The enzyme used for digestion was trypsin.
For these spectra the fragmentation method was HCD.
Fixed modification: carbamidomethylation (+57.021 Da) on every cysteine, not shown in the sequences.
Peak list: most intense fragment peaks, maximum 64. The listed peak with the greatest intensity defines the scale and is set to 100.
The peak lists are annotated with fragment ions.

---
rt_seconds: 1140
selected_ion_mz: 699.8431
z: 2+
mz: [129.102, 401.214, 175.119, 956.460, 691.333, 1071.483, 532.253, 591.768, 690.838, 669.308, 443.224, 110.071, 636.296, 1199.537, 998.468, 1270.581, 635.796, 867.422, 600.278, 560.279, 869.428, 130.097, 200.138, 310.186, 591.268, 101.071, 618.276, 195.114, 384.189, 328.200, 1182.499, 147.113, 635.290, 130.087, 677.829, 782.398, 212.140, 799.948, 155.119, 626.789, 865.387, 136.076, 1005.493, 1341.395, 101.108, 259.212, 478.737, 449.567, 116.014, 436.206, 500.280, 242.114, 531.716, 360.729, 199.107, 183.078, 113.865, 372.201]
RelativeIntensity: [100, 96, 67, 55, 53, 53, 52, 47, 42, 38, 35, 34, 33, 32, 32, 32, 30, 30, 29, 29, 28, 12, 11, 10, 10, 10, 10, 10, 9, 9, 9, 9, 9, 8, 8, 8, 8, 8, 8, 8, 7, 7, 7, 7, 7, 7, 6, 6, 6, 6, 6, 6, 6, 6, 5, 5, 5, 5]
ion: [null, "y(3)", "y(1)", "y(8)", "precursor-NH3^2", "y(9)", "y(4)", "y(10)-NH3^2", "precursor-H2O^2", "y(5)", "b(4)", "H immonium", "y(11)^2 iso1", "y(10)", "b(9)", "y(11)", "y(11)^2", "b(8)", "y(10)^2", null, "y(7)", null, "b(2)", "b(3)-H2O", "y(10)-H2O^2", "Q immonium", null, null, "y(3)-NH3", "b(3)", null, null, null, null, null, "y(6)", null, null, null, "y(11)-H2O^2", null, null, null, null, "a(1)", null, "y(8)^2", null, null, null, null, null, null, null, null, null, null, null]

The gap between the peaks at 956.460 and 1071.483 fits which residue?
The gap is 115.023, which matches aspartate (D), residue mass 115.027.

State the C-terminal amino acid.
Arginine (R)

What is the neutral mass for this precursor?
Using (m/z − 1.00728) × 2, the mass is 1397.672 Da.

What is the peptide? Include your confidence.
{"KAQDSSLHMPER": "secure"}

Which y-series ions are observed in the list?
y1, y3, y4, y5, y6, y7, y8, y9, y10 and y11.

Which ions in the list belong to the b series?
b2, b3, b4, b8 and b9.

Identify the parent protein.
Myb-binding protein 1A (MYBBP1A, Q9BQG0), residues 432 to 443.

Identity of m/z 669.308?
At m/z 669.308 the ion is y(5), which denotes the last 5 residues (HMPER), charge 1+.